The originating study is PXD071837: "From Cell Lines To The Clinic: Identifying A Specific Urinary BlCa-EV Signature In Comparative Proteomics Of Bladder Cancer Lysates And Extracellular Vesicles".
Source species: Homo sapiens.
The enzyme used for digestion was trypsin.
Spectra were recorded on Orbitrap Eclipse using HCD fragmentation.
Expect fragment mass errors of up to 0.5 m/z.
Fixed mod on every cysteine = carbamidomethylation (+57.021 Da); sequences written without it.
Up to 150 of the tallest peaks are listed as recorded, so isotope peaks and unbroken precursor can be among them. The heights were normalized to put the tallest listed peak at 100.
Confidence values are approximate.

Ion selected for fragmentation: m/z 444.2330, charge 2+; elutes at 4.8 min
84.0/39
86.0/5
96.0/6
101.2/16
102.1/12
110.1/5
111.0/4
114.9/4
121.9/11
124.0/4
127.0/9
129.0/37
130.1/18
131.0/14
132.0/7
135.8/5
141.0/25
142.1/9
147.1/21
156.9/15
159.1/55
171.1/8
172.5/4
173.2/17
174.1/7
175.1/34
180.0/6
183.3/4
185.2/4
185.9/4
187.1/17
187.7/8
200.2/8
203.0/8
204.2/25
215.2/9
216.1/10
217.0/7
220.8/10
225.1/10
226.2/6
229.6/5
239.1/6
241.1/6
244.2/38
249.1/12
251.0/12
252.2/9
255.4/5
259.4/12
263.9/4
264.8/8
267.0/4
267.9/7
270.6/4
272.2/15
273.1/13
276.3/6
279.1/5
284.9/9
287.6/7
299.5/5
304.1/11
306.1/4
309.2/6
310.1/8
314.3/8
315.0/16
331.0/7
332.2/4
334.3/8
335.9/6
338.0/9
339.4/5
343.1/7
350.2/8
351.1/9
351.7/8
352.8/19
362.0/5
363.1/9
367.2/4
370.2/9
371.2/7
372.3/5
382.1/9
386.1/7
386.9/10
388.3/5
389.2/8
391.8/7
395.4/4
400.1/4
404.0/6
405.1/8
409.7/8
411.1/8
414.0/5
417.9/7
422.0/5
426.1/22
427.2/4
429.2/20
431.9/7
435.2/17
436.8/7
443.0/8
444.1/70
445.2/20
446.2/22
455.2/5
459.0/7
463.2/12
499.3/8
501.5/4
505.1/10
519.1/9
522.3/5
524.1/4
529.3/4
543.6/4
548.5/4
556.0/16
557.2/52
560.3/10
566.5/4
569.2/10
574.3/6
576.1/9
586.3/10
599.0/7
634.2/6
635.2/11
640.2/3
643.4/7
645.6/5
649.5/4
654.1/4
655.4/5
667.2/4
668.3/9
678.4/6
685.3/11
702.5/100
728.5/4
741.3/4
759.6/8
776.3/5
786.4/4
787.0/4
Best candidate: QQGDKSPK - 70%; or TTVSHNTK - 10%
Neutral mass: 886.451 Da
Peak identities, assuming the first:
147.1 y1
244.2 y2
574.3 y5
429.2 b4
557.2 b5
129.0 y1-H2O
239.1 b2-H2O
411.1 b4-H2O
101.2 a1
435.2 precursor-H2O 2+